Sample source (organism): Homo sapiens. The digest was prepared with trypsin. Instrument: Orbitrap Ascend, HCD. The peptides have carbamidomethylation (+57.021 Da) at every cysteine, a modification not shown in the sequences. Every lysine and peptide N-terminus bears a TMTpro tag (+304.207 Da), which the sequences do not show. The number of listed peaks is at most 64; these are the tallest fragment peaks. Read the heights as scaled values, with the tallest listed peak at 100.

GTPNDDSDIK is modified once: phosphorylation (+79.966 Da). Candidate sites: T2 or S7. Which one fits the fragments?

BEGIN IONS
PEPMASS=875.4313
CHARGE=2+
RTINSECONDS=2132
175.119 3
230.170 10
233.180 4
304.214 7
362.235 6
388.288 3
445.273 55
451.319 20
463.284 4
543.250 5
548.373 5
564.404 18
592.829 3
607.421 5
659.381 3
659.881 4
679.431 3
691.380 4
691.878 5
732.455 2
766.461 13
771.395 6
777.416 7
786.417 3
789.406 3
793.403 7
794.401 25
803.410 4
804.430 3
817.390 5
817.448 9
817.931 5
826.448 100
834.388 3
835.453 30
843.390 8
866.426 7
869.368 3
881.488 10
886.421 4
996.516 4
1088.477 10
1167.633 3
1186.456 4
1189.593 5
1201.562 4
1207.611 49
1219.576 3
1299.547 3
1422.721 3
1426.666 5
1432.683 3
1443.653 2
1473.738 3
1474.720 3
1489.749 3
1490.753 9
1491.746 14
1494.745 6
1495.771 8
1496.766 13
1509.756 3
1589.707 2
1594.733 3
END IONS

When tested against y4 at 766.461, y5 at 881.488 and y8 at 1207.611, the placement at T2 holds and the placement at S7 does not. The modified residue is T2: GT[+79.9663]PNDDSDIK.

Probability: 0.99
Peaks accounted for: b1 at 362.235; b2-H3PO4 at 445.273; y1 at 451.319; b2 at 543.250; y2 at 564.404; y3 at 679.431; y4 at 766.461; b5-H3PO4 at 771.395; prec-H3PO4^2 at 826.448; prec-H2O^2 at 866.426; b5 at 869.368; y5 at 881.488; b6-H3PO4 at 886.421; y6 at 996.516; b8-H3PO4 at 1088.477; b8 at 1186.456; y8-H2O at 1189.593; b9-H3PO4 at 1201.562; y8 at 1207.611; b9 at 1299.547